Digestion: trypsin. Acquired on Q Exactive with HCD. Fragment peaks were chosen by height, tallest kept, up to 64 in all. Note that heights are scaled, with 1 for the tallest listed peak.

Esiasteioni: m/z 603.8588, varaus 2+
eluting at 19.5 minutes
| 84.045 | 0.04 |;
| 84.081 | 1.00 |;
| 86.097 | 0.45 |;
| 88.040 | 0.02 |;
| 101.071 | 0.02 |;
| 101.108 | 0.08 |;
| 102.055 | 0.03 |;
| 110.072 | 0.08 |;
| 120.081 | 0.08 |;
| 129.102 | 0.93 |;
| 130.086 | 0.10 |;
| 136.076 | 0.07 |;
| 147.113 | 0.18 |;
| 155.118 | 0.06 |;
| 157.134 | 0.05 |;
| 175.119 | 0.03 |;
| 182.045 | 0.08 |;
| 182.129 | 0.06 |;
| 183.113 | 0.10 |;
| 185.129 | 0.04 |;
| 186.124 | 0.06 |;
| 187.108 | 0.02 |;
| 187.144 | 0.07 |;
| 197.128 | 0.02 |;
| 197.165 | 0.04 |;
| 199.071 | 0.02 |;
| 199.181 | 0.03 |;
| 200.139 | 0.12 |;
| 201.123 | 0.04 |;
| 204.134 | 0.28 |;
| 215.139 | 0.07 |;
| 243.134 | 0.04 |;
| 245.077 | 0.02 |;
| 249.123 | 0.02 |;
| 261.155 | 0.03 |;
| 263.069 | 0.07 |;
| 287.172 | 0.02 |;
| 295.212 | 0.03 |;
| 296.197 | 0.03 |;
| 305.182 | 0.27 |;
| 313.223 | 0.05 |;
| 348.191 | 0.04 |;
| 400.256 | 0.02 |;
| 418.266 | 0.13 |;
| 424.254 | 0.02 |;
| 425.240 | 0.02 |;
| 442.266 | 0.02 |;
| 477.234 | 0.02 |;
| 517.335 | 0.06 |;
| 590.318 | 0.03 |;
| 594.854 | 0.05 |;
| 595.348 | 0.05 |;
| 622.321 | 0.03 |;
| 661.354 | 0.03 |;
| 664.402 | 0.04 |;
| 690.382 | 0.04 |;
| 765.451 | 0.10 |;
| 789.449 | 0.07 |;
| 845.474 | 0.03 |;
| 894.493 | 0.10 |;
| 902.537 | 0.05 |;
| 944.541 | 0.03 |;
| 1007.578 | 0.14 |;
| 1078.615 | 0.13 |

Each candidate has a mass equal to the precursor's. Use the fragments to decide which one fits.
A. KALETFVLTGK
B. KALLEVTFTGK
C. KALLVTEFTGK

Which one? A, KALETFVLTGK.

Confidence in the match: 0.99
Identified fragments:
- y1+, 147.113
- y2+, 204.134
- y3+, 305.182
- y4+, 418.266
- y5+, 517.335
- y6+, 664.402
- y7+, 765.451
- y8+, 894.493
- y9+, 1007.578
- y10+, 1078.615
- b2+, 200.139
- b3+, 313.223
- b4+, 442.266
- b6+, 690.382
- b7+, 789.449
- b8+, 902.537
- y1-H2O+, 129.102
- y1-NH3+, 130.086
- y2-H2O+, 186.124
- y2-NH3+, 187.108
- y3-H2O+, 287.172
- y4-H2O+, 400.256
- b2-H2O+, 182.129
- b2-NH3+, 183.113
- b3-H2O+, 295.212
- b3-NH3+, 296.197
- b4-H2O+, 424.254
- b4-NH3+, 425.240
- a1+, 101.108
- parent-H2O++, 594.854
- parent-NH3++, 595.348
- int(AL-CO), 157.134
- int(AL), 185.129
- int(LT-CO), 187.144
- int(LT-H2O), 197.128
- int(LT), 215.139
- int(LE), 243.134
- int(TF), 249.123
- int(TFV), 348.191
- int(ETFV), 477.234
- immonium E-H2O, 84.045
- immonium K-NH3, 84.081
- immonium L/I, 86.097
- immonium E, 102.055
- immonium F, 120.081